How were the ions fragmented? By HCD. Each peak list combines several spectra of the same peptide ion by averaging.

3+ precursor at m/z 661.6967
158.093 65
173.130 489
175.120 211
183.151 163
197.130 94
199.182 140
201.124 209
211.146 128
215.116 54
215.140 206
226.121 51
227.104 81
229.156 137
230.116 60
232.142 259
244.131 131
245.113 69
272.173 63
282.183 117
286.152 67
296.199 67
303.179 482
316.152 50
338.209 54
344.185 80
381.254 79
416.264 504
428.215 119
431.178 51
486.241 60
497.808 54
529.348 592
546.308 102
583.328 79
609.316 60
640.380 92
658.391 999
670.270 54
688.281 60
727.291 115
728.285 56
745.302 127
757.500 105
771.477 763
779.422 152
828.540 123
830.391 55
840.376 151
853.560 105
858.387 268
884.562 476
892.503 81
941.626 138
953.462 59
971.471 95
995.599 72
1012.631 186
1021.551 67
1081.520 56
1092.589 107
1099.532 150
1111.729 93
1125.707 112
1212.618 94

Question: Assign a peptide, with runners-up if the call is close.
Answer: {"SLDDQEGILQLLELLAGR": "99%"}

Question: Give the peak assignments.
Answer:
  158.093 y1-NH3
  173.130 a2
  175.120 y1
  201.124 b2
  215.116 y2-NH3
  232.142 y2
  286.152 y3-NH3
  303.179 y3
  316.152 b3
  416.264 y4
  428.215 int. QEGI
  431.178 b4
  497.808 y9-H2O^2
  529.348 y5
  640.380 y6-H2O
  658.391 y6
  670.270 b6-H2O
  688.281 b6
  727.291 b7-H2O
  728.285 b7-H2O 13C
  745.302 b7
  771.477 y7
  830.391 a8
  840.376 b8-H2O
  858.387 b8
  884.562 y8
  953.462 b9-H2O
  971.471 b9
  995.599 y9-NH3
  1081.520 b10-H2O
  1099.532 b10
  1125.707 y10
  1212.618 b11

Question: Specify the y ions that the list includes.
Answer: y1, y2, y3, y4, y5, y6, y7, y8 and y10.

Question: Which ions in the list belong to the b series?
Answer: b2, b3, b4, b6, b7, b8, b9, b10 and b11.

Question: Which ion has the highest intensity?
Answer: The ion y6 gives the peak at m/z 658.391; it corresponds to the last 6 residues (ELLAGR), charge 1+.